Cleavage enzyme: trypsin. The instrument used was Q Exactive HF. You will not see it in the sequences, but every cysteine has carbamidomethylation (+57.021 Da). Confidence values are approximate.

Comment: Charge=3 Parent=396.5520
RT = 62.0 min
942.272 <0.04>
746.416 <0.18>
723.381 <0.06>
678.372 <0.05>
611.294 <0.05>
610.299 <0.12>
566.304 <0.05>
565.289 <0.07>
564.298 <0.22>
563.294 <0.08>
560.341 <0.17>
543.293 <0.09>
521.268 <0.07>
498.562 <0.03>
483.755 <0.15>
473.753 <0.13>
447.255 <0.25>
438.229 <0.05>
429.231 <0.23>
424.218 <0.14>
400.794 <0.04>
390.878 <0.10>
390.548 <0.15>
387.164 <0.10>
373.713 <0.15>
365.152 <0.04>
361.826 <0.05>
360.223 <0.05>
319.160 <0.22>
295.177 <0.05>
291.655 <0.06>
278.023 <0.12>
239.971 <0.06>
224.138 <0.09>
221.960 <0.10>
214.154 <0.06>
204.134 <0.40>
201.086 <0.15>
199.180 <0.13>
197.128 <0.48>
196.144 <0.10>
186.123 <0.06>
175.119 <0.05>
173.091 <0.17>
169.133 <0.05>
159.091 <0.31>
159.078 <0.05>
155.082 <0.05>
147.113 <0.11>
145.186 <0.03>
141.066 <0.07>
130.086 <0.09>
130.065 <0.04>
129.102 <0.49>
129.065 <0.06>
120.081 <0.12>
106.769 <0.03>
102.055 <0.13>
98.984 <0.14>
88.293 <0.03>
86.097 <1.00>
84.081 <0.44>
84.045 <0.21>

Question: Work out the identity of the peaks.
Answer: 147.113 is y1 +K, 204.134 is y2 +G, 319.160 is y3 +D, 447.255 is y4 +K, 560.341 is y5 +L, 746.416 is y6 +W, 373.713 is y6(2+), 438.229 is y7(2+) +E, 473.753 is y8(2+) +A, 521.268 is b9(2+), 129.102 is y1-H2O, 130.086 is y1-NH3, 186.123 is y2-H2O, 429.231 is y7-H2O(2+), 224.138 is b2-H2O, 295.177 is b3-H2O, 424.218 is b4-H2O, 610.299 is b5-H2O, 723.381 is b6-H2O, 483.755 is b8-H2O(2+), 214.154 is a2, 390.548 is prec-H2O(3+), 390.878 is prec-NH3(3+), 173.091 is int AE-CO, 201.086 is int AE, 387.164 is int AEW, 543.293 is int WLKD, 84.045 is imm(E-H2O), 84.081 is imm(K-NH3), 86.097 is imm(L/I), 102.055 is imm(E), 159.091 is imm(W)

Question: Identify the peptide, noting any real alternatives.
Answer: {"QLAEWLKDGK": "near certain, 99%"}